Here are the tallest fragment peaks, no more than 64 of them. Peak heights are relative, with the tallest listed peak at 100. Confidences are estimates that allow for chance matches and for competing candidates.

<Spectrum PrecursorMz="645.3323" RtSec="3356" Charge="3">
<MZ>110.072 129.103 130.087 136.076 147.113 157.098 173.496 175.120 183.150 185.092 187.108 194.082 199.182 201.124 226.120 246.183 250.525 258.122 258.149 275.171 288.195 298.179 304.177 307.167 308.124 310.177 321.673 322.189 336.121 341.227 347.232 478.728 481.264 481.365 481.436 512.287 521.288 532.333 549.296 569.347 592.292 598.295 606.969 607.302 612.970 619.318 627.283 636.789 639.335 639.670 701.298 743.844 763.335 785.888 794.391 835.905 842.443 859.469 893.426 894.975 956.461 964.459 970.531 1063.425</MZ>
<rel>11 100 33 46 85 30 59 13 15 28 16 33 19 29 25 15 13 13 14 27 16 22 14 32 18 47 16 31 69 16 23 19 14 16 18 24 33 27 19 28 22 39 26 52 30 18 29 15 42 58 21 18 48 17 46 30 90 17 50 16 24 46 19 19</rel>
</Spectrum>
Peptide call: AIRIDGTDKATQDSDTVK (confident)
Elemental formula: C79H136N24O32; Calculated monoisotopic mass: 1932.9752 Da; Mass error: -0.1 ppm; Share of listed intensity explained: 40%; Bonds covered: 9 of 17; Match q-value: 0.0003; Species: Homo sapiens; Observed mass: 1932.975 Da
Annotated peaks: 129.103 y1-H2O, 130.087 y1-NH3, 147.113 y1, 246.183 y2, 341.227 b3, 347.232 y3, 512.287 b10-H2O++, 521.288 b10++, 549.296 y5, 569.347 b5, 639.335 prec-H2O+++, 639.670 prec-NH3+++, 785.888 b15-NH3++, 794.391 b15++, 835.905 b16-H2O++, 842.443 b8, 893.426 y8, 964.459 y9, 970.531 b9

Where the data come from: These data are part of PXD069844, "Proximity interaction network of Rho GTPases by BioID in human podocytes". The sample is from Homo sapiens. Conditions of this sample: material: immortalized podocytes, streptavidin pulldown; treatment: BioID bait Rac1; genotype: wild type. The proteins were cleaved with trypsin. Spectra from Orbitrap Fusion.